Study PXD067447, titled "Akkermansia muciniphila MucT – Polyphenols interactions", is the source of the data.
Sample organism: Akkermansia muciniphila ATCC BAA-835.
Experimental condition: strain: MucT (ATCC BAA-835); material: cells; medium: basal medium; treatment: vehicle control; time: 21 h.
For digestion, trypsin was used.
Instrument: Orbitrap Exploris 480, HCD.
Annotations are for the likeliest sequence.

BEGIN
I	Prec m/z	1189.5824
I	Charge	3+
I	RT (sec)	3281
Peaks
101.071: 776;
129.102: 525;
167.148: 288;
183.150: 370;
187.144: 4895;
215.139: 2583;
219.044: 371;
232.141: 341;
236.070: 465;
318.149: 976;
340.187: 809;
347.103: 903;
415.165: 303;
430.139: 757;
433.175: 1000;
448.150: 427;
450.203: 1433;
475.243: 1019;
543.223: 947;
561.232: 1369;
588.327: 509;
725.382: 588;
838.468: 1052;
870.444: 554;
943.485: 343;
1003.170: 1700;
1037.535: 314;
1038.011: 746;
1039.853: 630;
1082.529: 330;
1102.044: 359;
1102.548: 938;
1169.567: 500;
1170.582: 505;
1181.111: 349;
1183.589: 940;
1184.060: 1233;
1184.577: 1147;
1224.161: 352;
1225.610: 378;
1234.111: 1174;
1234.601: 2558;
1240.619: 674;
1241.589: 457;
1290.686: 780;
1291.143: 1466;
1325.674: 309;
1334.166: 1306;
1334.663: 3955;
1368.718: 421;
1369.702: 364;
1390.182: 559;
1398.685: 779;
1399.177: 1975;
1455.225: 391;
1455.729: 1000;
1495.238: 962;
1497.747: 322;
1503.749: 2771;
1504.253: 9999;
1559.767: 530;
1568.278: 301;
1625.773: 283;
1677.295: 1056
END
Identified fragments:
y2 +GR: 232.141
y4 +GW: 475.243
y5 +L: 588.327
y6 +H: 725.382
y7 +L: 838.468
y9 +ED: 1082.529
y10 +S: 1169.567
y11 +A: 1240.619
y12 +K: 1368.718
y13 +E: 1497.747
y17++: 943.485
y19++ +ST: 1037.535
y20++ +E: 1102.044
y21++ +Y: 1183.589
y22++ +T: 1234.111
y24++ +SL: 1334.166
y25++ +E: 1398.685
y26++ +L: 1455.225
y27++ +P: 1503.749
b2 +TI: 215.139
b3 +C: 318.149
b4 +D: 433.175
b5 +Q: 561.232
y25-NH3++: 1390.182
y27-NH3++: 1495.238
b4-H2O: 415.165
b5-H2O: 543.223
b23-NH3++: 1234.601
a2: 187.144
int. CD: 219.044
int. PLE: 340.187
int. CDQ: 347.103
imm Q: 101.071
y24++ isotope: 1334.663
y25++ isotope: 1399.177
y26++ isotope: 1455.729
Leading candidate: TICDQPLESLTYESTFGALEKASEDLHLGWGR
Certainty: very strong, 99%
Lower-ranked matches: none
Modified residues: none
Molecular formula: C157H240N40O53S
Monoisotopic mass: 3565.7035 Da
Bonds covered: 22 of 31
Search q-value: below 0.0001
Taxon: Akkermansia muciniphila
Precursor neutral mass: 3565.725 Da